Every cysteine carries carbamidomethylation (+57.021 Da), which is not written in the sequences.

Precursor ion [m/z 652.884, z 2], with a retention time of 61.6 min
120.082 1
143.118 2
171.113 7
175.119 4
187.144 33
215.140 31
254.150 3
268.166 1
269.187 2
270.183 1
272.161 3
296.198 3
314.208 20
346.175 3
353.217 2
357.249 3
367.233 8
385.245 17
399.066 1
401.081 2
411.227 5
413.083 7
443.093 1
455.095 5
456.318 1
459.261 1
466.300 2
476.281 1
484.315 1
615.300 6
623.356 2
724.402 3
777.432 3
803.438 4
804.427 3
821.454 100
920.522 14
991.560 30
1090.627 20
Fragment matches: y7+ at 821.454; a2+ at 187.144; b2+ at 215.140; y9+ at 991.560; y10+ at 1090.627; b3+ at 314.208; b4+ at 385.245; y8+ at 920.522; b4-H2O+ at 367.233; int(VA) at 171.113; y7++ at 411.227; y7-H2O+ at 803.438; y1+ at 175.119; y7-NH3+ at 804.427; b3-H2O+ at 296.198; a4+ at 357.249; y3-NH3+ at 346.175; y6+ at 724.402; b5-H2O+ at 466.300; int(VA-CO) at 143.118; y5+ at 623.356; int(VAV) at 270.183; a5+ at 456.318; y4-NH3+ at 459.261; imm(F) at 120.082; y4+ at 476.281; int(AVP) at 268.166; b5+ at 484.315
Likeliest peptide: TLVAVPTFITSR - 99%
Chemical formula: C60H101N15O17 | From protein: Cyclic beta 1-2 glucan synthetase (BruAb1_0108, Q57FR0) | Location: 498-509 | Stretches of unproven order: T1-L2, I9-S11

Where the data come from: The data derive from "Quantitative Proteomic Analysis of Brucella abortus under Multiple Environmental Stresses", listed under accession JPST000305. Source species: Brucella abortus. Sample conditions: strain: 104-M; material: cells. Protease for the digest: trypsin. Instrument of acquisition: Q Exactive.